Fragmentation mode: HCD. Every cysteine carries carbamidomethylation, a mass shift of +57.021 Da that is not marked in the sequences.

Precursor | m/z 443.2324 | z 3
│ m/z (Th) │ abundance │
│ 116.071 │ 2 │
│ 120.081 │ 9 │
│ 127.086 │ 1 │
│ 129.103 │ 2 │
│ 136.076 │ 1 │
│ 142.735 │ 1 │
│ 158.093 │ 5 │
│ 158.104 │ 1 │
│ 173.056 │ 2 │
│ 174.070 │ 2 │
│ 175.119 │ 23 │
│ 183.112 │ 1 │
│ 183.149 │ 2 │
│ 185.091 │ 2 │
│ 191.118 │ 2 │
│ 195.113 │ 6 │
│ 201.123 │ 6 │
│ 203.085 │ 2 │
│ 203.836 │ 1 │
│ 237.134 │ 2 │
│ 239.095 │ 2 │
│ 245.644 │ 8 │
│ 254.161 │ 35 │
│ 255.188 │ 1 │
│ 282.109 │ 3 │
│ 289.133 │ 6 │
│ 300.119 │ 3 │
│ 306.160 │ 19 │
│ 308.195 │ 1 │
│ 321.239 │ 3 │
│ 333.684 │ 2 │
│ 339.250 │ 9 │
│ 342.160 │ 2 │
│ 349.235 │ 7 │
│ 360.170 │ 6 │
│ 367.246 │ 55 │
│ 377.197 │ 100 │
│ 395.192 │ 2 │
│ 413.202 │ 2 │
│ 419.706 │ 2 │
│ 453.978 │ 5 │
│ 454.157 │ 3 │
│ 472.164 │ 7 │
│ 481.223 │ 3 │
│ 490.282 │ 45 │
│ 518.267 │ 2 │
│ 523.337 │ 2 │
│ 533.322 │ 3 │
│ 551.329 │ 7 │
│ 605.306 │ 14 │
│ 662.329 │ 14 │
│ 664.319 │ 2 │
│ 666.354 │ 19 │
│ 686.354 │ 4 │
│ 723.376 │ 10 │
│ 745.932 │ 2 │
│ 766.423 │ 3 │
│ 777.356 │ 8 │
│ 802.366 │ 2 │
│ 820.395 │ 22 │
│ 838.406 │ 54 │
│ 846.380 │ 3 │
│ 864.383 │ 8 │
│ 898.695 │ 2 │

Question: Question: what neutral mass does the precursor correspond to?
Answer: Multiplying (m/z − 1.00728) by 3 gives a neutral mass of 1326.675 Da.

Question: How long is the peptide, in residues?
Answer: Its length is 12 residues.

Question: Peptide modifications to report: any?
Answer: None.

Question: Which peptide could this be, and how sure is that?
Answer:
  RPLPSDGDIAMR, almost certain

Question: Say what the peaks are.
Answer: 158.093 (y_1-NH3+) | 173.056 (internal DG) | 175.119 (y_1+) | 185.091 (internal PS) | 203.085 (internal AM) | 237.134 (b_2-NH3+) | 245.644 (y_4++) | 254.161 (b_2+) | 282.109 (internal PSD-H2O) | 289.133 (y_2-NH3+) | 300.119 (internal PSD) | 306.160 (y_2+) | 308.195 (internal PLP) | 333.684 (b_6++) | 339.250 (a_3+) | 349.235 (b_3-H2O+) | 360.170 (y_3-NH3+) | 367.246 (b_3+) | 377.197 (y_3+) | 413.202 (internal LPSD) | 419.706 (b_8++) | 472.164 (internal PSDGD) | 481.223 (y_9++) | 490.282 (y_4+) | 523.337 (a_5+) | 533.322 (b_5-H2O+) | 551.329 (b_5+) | 605.306 (y_5+) | 662.329 (y_6+) | 666.354 (b_6+) | 723.376 (b_7+) | 777.356 (y_7+) | 820.395 (b_8-H2O+) | 838.406 (b_8+) | 846.380 (y_8-H2O+) | 864.383 (y_8+)

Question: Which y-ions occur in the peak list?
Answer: y1, y2, y3, y4, y5, y6, y7, y8 and y9.

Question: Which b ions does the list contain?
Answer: b2, b3, b5, b6, b7 and b8.

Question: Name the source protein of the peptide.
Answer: Golgi-associated RAB2 interactor protein 5A (GARIN5A, Q6IPT2), residues 54 to 65.

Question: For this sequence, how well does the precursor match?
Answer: Calc. m/z 443.2311, error +3.0 ppm.